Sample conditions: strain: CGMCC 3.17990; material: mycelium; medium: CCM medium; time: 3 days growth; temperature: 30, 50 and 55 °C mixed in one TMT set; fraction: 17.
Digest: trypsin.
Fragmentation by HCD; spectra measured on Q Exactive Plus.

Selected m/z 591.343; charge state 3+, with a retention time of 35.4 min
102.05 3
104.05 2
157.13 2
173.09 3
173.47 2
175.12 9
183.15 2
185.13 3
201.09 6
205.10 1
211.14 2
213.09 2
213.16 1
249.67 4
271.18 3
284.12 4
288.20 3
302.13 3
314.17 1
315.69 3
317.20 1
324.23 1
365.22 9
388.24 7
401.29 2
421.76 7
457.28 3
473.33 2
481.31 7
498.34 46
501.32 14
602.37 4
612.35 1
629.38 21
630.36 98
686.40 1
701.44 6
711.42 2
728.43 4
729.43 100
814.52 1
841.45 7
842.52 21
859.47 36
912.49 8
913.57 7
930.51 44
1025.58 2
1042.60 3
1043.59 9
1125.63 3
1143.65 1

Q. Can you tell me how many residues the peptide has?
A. 14 residues long.

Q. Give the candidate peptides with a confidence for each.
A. [TMT6plex]-SAIEVLAETMPILR [0.99]

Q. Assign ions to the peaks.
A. 175.12 is y1; 288.20 is y2; 401.29 is y3; 498.34 is y4; 249.67 is y4^2; 629.38 is y5; 859.47 is y7; 930.51 is y8; 1043.59 is y9; 317.20 is b1; 388.24 is b2; 501.32 is b3; 630.36 is b4; 729.43 is b5; 842.52 is b6; 1042.60 is b8; 1143.65 is b9; 271.18 is y2-17; 481.31 is y4-17; 841.45 is y7-18; 912.49 is y8-18; 1025.58 is y9-18; 612.35 is b4-18; 711.42 is b5-18; 1125.63 is b9-18; 473.33 is a3; 602.37 is a4; 701.44 is a5; 814.52 is a6; 157.13 is internal AI-28; 173.09 is internal AE-28; 183.15 is internal PI-28; 185.13 is internal AI; 201.09 is internal AE; 211.14 is internal PI; 213.16 is internal VL; 284.12 is internal AET-18; 302.13 is internal AET; 314.17 is internal AIE; 324.23 is internal PIL; 102.05 is E immonium; 104.05 is M immonium

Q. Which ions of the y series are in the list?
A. y1, y2, y3, y4, y5, y7, y8 and y9.

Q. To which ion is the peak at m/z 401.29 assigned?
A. m/z 401.29 is due to y3, that is, the last 3 residues (ILR), charge 1+.